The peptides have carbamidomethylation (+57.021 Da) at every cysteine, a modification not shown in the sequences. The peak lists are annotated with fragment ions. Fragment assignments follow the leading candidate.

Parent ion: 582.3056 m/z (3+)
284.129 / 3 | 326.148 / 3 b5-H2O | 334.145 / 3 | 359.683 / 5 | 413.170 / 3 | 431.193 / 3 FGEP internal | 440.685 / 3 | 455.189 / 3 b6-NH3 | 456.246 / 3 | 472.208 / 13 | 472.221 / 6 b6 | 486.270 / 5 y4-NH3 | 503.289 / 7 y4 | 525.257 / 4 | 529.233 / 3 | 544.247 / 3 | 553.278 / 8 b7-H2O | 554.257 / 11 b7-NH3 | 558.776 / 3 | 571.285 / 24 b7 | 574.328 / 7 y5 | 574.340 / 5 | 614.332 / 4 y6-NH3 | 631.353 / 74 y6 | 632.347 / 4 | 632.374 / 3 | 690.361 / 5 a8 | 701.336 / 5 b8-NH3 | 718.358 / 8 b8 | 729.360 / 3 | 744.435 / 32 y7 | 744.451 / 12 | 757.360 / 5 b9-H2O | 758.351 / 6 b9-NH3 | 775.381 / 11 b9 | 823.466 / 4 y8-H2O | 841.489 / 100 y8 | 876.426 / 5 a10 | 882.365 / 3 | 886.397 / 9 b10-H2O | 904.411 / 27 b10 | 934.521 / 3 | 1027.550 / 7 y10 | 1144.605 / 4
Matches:
#1 SGAAGQVFGEPIGAQSLR, confident
Modified residues: none
Chemical formula: C75H121N23O25
Theoretical neutral mass: 1743.8904 Da
Explained intensity: 82%
Bond coverage: 9 of 17
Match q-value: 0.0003
Protein match: Internal (Core) protein (A0A6M4B765)
Protein positions: 451-468
Observed mass: 1743.895 Da

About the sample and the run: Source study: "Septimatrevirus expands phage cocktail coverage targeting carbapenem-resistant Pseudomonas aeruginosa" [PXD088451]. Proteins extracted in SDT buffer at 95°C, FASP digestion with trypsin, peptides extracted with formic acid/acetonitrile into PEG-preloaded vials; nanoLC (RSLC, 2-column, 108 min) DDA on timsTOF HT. Digestion protease: trypsin. Spectrometer: timsTOF HT.